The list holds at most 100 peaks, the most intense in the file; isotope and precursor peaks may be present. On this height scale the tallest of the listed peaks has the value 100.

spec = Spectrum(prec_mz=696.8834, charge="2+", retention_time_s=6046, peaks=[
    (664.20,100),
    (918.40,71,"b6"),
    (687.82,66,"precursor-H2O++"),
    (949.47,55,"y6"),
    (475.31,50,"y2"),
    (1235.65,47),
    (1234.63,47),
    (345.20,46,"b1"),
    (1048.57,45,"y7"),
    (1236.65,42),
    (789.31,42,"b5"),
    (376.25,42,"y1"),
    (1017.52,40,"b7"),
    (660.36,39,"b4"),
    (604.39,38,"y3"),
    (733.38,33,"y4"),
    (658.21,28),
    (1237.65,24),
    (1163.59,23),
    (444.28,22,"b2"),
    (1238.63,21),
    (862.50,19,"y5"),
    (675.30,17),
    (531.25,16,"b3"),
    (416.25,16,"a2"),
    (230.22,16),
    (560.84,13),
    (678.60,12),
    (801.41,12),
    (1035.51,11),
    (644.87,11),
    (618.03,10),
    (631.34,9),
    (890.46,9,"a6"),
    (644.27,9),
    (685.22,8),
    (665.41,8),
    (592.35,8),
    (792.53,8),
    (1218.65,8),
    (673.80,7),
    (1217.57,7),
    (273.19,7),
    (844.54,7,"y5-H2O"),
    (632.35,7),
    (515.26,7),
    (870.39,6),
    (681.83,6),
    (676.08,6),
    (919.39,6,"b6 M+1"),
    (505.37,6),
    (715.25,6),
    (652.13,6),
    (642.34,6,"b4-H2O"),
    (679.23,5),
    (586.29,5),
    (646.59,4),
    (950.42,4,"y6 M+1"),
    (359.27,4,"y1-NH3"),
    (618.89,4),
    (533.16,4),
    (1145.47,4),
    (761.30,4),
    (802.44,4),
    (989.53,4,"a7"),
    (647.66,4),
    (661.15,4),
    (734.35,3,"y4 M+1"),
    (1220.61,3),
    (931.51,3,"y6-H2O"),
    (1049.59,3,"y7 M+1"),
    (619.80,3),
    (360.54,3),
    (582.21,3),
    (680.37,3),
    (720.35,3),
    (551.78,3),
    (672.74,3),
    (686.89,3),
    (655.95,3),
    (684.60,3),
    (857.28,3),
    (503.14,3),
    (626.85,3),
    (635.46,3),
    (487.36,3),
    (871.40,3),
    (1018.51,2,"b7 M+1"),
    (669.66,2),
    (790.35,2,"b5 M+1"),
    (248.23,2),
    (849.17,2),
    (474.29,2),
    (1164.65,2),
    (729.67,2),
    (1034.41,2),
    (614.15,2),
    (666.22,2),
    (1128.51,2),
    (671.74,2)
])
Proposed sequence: [TMT6plex]-DVSEEEVK[TMT6plex]
Match probability: 99%
Mods: a TMT 6/10/11-plex tag on the N-terminus and a TMT 6/10/11-plex tag on K8 | Formula: C54[13C]8H103N11[15N]2O22 | Mass error: -2.0 ppm | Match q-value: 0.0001 | Protein match: Peroxisomal ATPase PEX1 (Pex1, D3ZZB2)

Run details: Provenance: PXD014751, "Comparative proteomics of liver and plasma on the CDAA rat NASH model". The sample was taken from Rattus norvegicus. Sample conditions: strain: Han Wistar (RjHan:WI); time: 12 weeks on diet; diet: CDAA and CSAA animals mixed in one TMT plex. Peptides were generated by digestion with trypsin. Instrument used: Orbitrap Fusion Lumos. Fragmentation used: CID. Fragments were measured at unit resolution, so match them within 0.5 m/z.